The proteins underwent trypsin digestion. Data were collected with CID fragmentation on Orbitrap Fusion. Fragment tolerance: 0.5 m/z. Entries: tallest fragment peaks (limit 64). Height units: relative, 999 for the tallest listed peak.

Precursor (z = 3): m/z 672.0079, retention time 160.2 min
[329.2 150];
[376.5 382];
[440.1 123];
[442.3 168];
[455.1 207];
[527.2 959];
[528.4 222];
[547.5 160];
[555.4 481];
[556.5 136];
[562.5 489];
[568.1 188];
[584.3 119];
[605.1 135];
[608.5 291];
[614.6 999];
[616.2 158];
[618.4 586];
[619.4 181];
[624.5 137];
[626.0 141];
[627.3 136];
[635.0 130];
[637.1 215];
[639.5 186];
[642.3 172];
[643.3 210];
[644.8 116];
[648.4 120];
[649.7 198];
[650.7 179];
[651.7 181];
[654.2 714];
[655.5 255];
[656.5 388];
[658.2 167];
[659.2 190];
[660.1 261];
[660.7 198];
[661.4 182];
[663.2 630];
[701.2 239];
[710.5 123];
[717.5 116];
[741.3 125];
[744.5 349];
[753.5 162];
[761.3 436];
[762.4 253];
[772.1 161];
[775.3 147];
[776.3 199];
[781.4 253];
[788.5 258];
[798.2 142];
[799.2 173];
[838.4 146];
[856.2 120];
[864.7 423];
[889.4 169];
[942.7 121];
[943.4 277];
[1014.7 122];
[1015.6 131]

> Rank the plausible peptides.
(ac)-MIGQK(ac)TLYSFFSPSPAR (firm, 98%)

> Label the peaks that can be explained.
m/z 614.6: y16+++ or y6
m/z 527.2: y5
m/z 618.4: b10-H2O++
m/z 761.3: y7
m/z 864.7: y15++
m/z 744.5: b12++
m/z 762.4: y7 M+1
m/z 528.4: y5 M+1
m/z 455.1: y8++ or b4-NH3
m/z 642.3: b5
m/z 772.1: y13++
m/z 838.4: b7-H2O
m/z 627.3: b10++ or y11-H2O++

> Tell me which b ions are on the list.
b5 and b12.